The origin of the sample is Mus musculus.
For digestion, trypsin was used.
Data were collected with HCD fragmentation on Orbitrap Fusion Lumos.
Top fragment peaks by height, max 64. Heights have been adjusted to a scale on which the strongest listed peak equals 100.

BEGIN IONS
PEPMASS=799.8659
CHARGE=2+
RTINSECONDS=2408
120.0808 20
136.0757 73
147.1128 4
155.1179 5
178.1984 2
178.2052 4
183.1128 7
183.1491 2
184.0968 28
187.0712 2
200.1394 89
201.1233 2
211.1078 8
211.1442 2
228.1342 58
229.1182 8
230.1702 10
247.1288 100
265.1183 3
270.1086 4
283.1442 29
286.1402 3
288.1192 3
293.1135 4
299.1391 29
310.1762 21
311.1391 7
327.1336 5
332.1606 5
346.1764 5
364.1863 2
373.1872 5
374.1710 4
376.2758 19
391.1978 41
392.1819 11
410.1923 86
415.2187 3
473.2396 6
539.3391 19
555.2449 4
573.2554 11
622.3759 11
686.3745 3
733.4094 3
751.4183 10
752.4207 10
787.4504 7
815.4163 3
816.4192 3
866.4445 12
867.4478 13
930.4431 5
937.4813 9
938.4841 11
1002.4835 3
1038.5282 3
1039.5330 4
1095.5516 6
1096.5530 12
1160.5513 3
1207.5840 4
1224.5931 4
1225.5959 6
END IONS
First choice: FYEGTADEM(ox)YK(tmt)
Estimated confidence: 80%
Ions assigned:
y_1+ 376.2758
y_2+ 539.3391
y_3+ 686.3745
y_4+ 815.4163
y_5+ 930.4431
b_2+ 311.1391
y_3-CH4SO+ 622.3759
y_4-CH4SO+ 751.4183
y_5-CH4SO+ 866.4445
y_6-CH4SO+ 937.4813
y_7-CH4SO+ 1038.5282
y_8-CH4SO+ 1095.5516
y_9-CH4SO+ 1224.5931
a_2+ 283.1442
F immonium 120.0808
Y immonium 136.0757
tag ion 230.1702
y_5-CH4SO+ iso1 867.4478
y_6-CH4SO+ iso1 938.4841